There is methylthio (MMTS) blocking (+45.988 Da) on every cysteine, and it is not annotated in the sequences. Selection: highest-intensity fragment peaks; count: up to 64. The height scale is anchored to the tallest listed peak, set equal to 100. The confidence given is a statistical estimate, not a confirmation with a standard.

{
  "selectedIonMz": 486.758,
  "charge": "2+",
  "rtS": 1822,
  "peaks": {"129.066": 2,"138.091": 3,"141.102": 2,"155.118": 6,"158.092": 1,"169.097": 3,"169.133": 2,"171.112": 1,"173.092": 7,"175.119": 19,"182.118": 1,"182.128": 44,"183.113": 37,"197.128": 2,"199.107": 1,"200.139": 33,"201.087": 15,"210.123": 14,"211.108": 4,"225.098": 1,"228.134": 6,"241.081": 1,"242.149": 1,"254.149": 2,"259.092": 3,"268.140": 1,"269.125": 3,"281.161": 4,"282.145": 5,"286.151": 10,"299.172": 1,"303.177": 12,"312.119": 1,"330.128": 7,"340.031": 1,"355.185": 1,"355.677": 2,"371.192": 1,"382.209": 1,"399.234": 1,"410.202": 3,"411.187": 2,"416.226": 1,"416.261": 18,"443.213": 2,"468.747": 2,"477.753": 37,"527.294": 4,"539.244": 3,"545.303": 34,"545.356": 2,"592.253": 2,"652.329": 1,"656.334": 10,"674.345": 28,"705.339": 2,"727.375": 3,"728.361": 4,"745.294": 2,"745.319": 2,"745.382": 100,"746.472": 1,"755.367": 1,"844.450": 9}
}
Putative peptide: QVAEEIQR
Probability correct: 0.99
Mods: none; Formula: C40H69N13O15; Bond coverage: 7 of 7; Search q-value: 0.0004; Neutral mass: 971.501 Da; Order taken from the database: none
Annotated peaks: y1-NH3 = 158.092, int. VA = 171.112, int. AE-CO = 173.092, y1 = 175.119, a2 = 200.139, int. AE = 201.087, b2-H2O = 210.123, b2-NH3 = 211.108, b2 = 228.134, int. EE-H2O = 241.081, int. IQ = 242.149, int. EE = 259.092, b3-H2O = 281.161, b3-NH3 = 282.145, y2-NH3 = 286.151, b3 = 299.172, y2 = 303.177, int. AEE-H2O = 312.119, int. AEE = 330.128, int. EIQ = 371.192, y3-NH3 = 399.234, b4-H2O = 410.202, b4-NH3 = 411.187, y3 = 416.261, int. AEEI = 443.213, precursor-H2O++ = 477.753, y4-H2O = 527.294, b5-H2O = 539.244, y4 = 545.303, b6-H2O = 652.329, y5-H2O = 656.334, y5 = 674.345, y6-H2O = 727.375, y6-NH3 = 728.361, y6 = 745.382, y7 = 844.450

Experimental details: The specimen is from Marchantia polymorpha. Digestion enzyme: trypsin. For these measurements the instrument was Orbitrap Exploris 480 and fragmentation was done by HCD.